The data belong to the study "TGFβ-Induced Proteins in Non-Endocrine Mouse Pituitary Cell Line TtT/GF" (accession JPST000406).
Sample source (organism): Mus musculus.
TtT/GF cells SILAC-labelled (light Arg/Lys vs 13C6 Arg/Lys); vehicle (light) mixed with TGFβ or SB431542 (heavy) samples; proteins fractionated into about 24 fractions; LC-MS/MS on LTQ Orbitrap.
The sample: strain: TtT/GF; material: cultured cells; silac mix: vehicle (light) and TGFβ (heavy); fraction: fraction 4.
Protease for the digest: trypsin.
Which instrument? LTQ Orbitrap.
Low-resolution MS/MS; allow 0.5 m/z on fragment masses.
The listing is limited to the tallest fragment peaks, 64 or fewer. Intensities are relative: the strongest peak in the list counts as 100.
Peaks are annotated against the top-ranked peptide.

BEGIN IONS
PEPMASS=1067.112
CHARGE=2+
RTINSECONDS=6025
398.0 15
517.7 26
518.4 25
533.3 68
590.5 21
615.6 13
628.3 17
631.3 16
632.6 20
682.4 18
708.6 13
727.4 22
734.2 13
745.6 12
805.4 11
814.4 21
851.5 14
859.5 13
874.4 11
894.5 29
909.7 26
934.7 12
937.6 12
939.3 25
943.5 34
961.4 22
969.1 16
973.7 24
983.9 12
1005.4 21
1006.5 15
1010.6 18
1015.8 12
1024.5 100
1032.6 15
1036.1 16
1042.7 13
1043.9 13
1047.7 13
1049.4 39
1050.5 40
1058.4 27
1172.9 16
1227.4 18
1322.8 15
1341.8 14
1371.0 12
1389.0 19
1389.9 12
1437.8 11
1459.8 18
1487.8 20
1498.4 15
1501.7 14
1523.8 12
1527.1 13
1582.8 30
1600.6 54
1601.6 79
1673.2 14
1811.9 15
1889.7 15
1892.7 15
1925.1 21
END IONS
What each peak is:
  533.3 y_5
  632.6 y_6
  859.5 y_8
  1172.9 y_11
  1389.0 y_13
  1010.6 y_20^2
  745.6 b_8
  961.4 b_10
  1032.6 b_11
  1600.6 b_16
  727.4 b_8-H2O
  814.4 b_9-H2O
  943.5 b_10-H2O
  1582.8 b_16-H2O
  1501.7 b_15 or y_14
  1058.4 prec-H2O^2
  1389.9 y_13+i
Plausible peptides: {"LGAGYGLLSEAELQVVPIIGK[Label:13C(6)]": 0.85}
Modifications: a heavy SILAC label on K21; Matched intensity: 30%; Cleavages seen: 7 of 20; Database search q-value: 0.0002; Protein: Cdc42-interacting protein 4 (Trip10, Q8CJ53); Stretches of unproven order: G2-L8, S9-E10, E12-L13, Q14-V15, P17-K21